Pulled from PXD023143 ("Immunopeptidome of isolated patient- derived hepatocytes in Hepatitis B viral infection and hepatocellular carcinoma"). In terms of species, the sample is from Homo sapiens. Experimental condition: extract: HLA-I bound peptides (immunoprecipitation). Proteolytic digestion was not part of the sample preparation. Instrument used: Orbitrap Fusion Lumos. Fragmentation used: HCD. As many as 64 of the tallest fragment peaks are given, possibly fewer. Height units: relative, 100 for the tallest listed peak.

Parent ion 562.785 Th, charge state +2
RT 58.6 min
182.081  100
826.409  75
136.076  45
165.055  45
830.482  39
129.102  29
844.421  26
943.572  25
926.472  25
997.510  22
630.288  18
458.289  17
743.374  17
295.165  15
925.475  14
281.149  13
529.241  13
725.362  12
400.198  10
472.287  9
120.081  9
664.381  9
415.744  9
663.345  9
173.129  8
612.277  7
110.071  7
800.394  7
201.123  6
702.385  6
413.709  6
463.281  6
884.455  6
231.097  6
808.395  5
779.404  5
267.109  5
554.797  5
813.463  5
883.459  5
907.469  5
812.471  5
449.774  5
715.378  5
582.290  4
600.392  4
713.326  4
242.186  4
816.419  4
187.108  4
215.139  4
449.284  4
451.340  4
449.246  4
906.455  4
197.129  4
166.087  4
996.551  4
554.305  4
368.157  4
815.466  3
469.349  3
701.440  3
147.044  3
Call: YVHETLTVY (99%)
Mods: none
Explained intensity: 49%
Cleavages seen: 6 of 8
Taxon: Homo sapiens
Precursor neutral mass: 1123.555 Da
Order taken from the database: Y1-H3
Fragment assignments:
110.07 → imm H
136.08 → imm Y
173.13 → internal TV-28
182.08 → y1
197.13 → internal TL-18
201.12 → internal TV
215.14 → internal TL
231.10 → internal ET
267.11 → internal HE
281.15 → y2
368.16 → internal HET
400.20 → b3
413.71 → b7-18^2
529.24 → b4
612.28 → b5-18
630.29 → b5
715.38 → a6
743.37 → b6
826.41 → b7-18
844.42 → b7
925.48 → b8-18